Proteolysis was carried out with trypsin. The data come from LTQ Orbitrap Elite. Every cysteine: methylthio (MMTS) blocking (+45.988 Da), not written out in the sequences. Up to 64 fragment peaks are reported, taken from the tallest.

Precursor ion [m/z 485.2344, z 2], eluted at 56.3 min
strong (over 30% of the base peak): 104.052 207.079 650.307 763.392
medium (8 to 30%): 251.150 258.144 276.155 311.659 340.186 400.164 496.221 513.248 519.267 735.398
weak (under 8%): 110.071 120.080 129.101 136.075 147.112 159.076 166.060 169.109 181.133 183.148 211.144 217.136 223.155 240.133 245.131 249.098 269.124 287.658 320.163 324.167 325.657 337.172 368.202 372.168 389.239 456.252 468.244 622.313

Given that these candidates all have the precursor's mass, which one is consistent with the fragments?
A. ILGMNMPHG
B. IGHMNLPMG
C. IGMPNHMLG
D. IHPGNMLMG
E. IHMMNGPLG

Selected: D, IHPGNMLMG.

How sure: strong
Matched peaks: 104.052 -> imm M | 110.071 -> imm H | 207.079 -> y2 | 217.136 -> int(ML-CO) | 223.155 -> a2 | 245.131 -> int(ML) | 251.150 -> b2 | 269.124 -> int(PGN) | 320.163 -> y3 | 325.657 -> b6++ | 400.164 -> int(PGNM) | 513.248 -> int(PGNML) | 519.267 -> b5 | 622.313 -> a6 | 650.307 -> b6 | 735.398 -> a7 | 763.392 -> b7